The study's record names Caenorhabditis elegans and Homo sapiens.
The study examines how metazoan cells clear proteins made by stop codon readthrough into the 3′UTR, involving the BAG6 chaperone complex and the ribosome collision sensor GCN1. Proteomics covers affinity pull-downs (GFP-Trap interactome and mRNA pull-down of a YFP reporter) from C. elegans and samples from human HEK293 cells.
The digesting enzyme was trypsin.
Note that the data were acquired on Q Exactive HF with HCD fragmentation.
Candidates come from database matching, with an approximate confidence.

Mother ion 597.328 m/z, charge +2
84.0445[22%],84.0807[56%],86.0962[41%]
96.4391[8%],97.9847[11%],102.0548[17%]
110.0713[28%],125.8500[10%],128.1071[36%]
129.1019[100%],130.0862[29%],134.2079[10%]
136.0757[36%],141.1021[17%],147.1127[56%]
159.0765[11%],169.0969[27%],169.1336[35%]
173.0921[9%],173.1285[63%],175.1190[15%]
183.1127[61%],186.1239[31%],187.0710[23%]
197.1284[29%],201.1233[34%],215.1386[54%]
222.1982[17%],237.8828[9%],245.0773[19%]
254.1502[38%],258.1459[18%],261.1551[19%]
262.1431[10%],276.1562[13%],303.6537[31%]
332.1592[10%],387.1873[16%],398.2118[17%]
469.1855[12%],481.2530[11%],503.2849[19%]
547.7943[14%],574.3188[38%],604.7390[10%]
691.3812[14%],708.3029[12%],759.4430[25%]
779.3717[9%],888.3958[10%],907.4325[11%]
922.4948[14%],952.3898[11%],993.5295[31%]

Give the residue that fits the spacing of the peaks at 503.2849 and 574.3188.
That is a gap of 71.0339, so it matches alanine (A) (residue mass 71.0371).

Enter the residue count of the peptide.
Its length is 10 residues.

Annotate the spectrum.
147.1127 y1 +K
276.1562 y2 +E
503.2849 y4 +VQ
574.3188 y5 +A
759.4430 y6 +K[+57.0215]
922.4948 y7 +Y
993.5295 y8 +A
547.7943 y9++ +T
201.1233 b2 +VT
691.3812 b6
129.1019 y1-H2O
130.0862 y1-NH3
258.1459 y2-H2O
387.1873 y3-NH3
183.1127 b2-H2O
254.1502 b3-H2O
173.1285 a2
84.0445 imm E-H2O
84.0807 imm K-NH3
102.0548 imm E
136.0757 imm Y

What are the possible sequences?
1. VTAYK[+57.0215]AVQEK, probability 0.90

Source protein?
Thyroid hormone receptor-associated protein 3 (THRAP3, Q9Y2W1, Homo sapiens), residues 523 to 532.

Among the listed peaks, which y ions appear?
y1, y2, y4, y5, y6, y7, y8 and y9.